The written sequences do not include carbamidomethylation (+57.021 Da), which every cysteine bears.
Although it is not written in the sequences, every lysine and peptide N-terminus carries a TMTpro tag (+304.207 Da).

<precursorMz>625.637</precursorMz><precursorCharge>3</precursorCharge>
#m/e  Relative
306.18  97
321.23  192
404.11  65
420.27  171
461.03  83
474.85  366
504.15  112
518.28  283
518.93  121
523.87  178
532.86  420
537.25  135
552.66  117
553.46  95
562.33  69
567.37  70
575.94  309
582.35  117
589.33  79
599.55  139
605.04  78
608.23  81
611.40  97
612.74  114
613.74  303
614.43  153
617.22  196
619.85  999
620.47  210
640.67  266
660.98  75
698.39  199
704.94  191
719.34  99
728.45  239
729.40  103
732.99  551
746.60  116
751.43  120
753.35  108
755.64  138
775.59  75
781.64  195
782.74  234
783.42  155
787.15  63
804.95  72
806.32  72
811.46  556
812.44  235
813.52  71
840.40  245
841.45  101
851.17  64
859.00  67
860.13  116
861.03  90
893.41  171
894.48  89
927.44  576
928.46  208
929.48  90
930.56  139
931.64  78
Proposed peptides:
  DFMLHSSSEYAQR, 0.99
PTMs: only the fixed ones
Molecular formula: C75[13C]7H124N20[15N]2O26S
Intensity explained: 48%
Bond coverage: 11 of 12
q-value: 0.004
Protein: Immunoglobulin superfamily member 3 (IGSF3, O75054)
Protein positions: 201-213
Protein's organism: Homo sapiens
Precursor neutral mass: 1873.889 Da
Stretches of unproven order: S8-E9
Fragment assignments: 537.25 = y4 | 753.35 = y6 | 840.40 = y7 | 927.44 = y8 | 532.86 = y9++ | 589.33 = y10++ | 728.45 = y12++ | 420.27 = b1 | 567.37 = b2 | 698.39 = b3 | 811.46 = b4 | 474.85 = b5++ | 518.28 = b6++ | 751.43 = b10++ | 787.15 = b11++ | 851.17 = b12++ | 660.98 = b9-H2O++ | 783.42 = a4 | 619.85 = precursor-H2O+++ | 812.44 = b4 M+1 | 841.45 = y7 M+1 | 928.46 = y8 M+1

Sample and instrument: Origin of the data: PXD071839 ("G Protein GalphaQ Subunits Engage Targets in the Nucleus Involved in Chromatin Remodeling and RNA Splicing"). Origin (species): Homo sapiens. Experimental condition: strain: HEK293A; material: cells; extract: streptavidin pulldown of biotinylated proteins; multiplexed conditions: Galphaq(Q209L)-TurboID, Galphaq(wild type)-TurboID, TurboID-CaaX control. Protease used: trypsin. Acquisition: CID on Orbitrap Fusion. Low-resolution MS/MS; allow 0.5 m/z on fragment masses.